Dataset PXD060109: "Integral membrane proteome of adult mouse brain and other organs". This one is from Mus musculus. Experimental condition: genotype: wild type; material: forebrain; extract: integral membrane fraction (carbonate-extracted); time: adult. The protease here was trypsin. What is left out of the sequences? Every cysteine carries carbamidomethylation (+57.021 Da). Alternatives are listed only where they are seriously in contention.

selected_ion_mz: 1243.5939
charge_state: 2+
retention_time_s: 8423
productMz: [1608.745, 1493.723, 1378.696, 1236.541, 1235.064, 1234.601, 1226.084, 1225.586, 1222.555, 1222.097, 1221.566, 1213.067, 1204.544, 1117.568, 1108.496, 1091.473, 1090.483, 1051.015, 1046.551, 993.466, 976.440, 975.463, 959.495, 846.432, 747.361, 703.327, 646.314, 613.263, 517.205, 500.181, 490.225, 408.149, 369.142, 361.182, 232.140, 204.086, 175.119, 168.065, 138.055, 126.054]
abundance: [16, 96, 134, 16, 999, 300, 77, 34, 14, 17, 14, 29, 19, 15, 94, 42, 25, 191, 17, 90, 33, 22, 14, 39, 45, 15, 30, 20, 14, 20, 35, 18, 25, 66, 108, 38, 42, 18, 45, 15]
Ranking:
  QAADMILLDDNFASIVTGVEEGR, carrying a sodium ion in place of a proton (+21.982 Da) at an undetermined site [fairly high, 90%]
Interpreted peaks:
1234.601  parent-H2O++
1378.696  y(13)
232.140  y(2)
1493.723  y(14)
1108.496  b(10)
993.466  b(9)
361.182  y(3)
747.361  y(7)
1091.473  b(10)-NH3
175.119  y(1)
846.432  y(8)
490.225  y(4)
976.440  b(9)-NH3
646.314  y(6)
1090.483  b(10)-H2O
975.463  b(9)-H2O
408.149  b(4)
1046.551  y(10)
1608.745  y(15)